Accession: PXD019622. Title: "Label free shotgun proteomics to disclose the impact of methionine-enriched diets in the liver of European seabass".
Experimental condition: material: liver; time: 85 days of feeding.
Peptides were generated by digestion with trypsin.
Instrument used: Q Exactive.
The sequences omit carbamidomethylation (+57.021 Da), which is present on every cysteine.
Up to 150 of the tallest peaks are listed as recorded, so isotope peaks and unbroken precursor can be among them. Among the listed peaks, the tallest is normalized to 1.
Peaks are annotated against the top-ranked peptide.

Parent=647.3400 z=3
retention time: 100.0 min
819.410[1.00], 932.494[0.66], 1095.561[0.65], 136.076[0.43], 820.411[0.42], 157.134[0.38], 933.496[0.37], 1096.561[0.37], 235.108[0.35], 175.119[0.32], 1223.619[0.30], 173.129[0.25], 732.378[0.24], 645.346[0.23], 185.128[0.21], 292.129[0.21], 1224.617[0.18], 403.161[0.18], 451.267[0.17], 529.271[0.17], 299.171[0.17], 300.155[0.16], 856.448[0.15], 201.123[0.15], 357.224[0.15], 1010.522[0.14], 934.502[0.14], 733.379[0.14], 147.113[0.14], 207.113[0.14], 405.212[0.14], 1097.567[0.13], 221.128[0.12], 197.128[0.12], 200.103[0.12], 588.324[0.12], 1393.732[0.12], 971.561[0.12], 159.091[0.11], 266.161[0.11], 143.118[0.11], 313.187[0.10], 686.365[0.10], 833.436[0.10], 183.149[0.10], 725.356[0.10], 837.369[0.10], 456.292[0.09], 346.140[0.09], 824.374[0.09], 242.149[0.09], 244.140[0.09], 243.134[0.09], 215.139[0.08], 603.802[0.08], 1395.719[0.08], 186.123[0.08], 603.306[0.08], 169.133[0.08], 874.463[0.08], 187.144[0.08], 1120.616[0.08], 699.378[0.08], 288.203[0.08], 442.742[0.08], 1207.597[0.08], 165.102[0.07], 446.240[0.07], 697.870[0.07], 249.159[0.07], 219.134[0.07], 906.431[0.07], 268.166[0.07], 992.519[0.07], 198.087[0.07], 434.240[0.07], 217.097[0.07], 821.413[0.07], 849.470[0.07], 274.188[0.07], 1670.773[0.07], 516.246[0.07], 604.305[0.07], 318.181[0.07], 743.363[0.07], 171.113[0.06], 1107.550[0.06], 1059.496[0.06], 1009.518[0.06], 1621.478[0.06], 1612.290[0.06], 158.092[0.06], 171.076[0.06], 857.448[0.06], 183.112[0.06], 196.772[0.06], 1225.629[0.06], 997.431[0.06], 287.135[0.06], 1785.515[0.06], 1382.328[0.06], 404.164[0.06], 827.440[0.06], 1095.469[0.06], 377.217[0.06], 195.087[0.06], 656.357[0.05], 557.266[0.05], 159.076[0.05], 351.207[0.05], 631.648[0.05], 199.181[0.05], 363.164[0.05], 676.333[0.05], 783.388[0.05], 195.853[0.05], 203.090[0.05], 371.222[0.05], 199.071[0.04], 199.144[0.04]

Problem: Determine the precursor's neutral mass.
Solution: M = (m/z − 1.00728) × 3 = 1938.998 Da.

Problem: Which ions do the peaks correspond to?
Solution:
175.12 → y(1) +R
288.20 → y(2) +L
451.27 → y(3) +Y
588.32 → y(4) +H
645.35 → y(5) +G
732.38 → y(6) +S
819.41 → y(7) +S
932.49 → y(8) +L
1095.56 → y(9) +Y
1223.62 → y(10) +Q
1393.73 → y(12) +GL
185.13 → b(2) +IA
313.19 → b(3) +Q
158.09 → y(1)-NH3
434.24 → y(3)-NH3
603.31 → y(10)-H2O^2+
603.80 → y(10)-NH3^2+
529.27 → b(5)-H2O
699.38 → b(7)-H2O
827.44 → b(8)-H2O
157.13 → a(2)
143.12 → int(GL-CO)
171.11 → int(GL)
173.13 → int(LS-CO)
183.11 → int(LS-H2O)
195.09 → int(GH)
200.10 → int(AQ)
201.12 → int(LS)
207.11 → int(SF-CO)
217.10 → int(SF-H2O)
235.11 → int(SF)
242.15 → int(LQ)
287.14 → int(AQS)
292.13 → int(QY)
299.17 → int(GLQ)
318.18 → int(FGL)
363.16 → int(QSF)
405.21 → int(LQY)
446.24 → int(FGLQ)
136.08 → Y immonium
604.31 → y(10)-NH3^2+ isotope
733.38 → y(6) isotope
820.41 → y(7) isotope
821.41 → y(7) 2nd isotope
933.50 → y(8) isotope
934.50 → y(8) 2nd isotope
1096.56 → y(9) isotope
1097.57 → y(9) 2nd isotope
1224.62 → y(10) isotope
1225.63 → y(10) 2nd isotope

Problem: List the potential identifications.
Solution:
  IAQSFGLQYLSSGHYLR (confidence 99%)

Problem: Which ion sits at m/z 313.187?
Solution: The identity of the m/z 313.187 peak is b(3): the first 3 residues (IAQ), charge 1+.

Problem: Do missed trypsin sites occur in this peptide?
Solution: None present.

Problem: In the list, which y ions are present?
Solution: y1, y2, y3, y4, y5, y6, y7, y8, y9, y10 and y12.